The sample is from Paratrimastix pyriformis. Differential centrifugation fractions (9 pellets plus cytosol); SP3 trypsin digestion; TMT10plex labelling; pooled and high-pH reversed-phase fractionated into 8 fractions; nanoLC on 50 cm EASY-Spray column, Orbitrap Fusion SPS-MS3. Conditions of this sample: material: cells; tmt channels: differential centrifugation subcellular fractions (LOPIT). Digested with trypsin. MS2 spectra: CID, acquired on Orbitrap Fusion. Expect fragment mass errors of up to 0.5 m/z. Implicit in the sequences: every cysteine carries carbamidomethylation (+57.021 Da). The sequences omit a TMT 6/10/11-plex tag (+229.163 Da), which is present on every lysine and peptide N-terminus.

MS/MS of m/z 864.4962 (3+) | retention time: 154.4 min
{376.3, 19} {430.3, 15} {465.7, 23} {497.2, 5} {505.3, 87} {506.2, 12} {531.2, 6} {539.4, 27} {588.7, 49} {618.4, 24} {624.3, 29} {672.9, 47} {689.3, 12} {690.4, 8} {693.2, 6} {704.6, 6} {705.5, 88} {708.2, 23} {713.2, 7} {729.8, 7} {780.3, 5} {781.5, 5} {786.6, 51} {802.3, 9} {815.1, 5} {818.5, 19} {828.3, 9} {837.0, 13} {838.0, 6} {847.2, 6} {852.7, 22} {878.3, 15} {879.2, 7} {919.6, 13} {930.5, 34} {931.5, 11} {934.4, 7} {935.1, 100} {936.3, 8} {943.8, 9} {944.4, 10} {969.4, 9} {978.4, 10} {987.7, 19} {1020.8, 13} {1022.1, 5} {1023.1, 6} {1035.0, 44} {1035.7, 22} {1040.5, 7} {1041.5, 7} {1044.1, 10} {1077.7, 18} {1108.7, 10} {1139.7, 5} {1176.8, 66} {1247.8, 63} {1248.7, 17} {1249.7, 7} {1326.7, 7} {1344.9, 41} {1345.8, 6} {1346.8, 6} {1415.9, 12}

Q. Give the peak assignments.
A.
y1 +K	376.3
y2 +E	505.3
y4 +SI	705.5
y5 +L	818.5
y6 +T	919.6
y7 +T	1020.8
y11	1415.9
b3 +VSD	531.2
b5 +SA	689.3
b7 2+ +LG	430.3
b8 +A	930.5
b9 +F	1077.7
b9 2+	539.4
b10 +V	1176.8
b10 2+	588.7
b14 2+	786.6
b15 2+ +T	837.0
b17 2+ +TL	944.4
b19 2+ +SI	1044.1
b20 2+ +E	1108.7
b15-H2O 2+	828.3
b17-H2O 2+	935.1
b19-H2O 2+	1035.0
y3 or b4	618.4
b11 2+ or y9 2+	624.3
b12 2+ or y10 2+	672.9
y17 2+ or b18 2+	987.7
y9 or b11	1247.8
y10 or b12	1344.9
y2 isotope	506.2
b8 isotope	931.5

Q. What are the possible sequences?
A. VSDSALGAFVAPNLTTLSIEK
Confidence in the match: confident

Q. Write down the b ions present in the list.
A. b3, b5, b7, b8, b9, b10, b14, b15, b17, b19 and b20.

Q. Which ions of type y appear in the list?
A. y1, y2, y4, y5, y6, y7 and y11.

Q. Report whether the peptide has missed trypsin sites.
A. None present.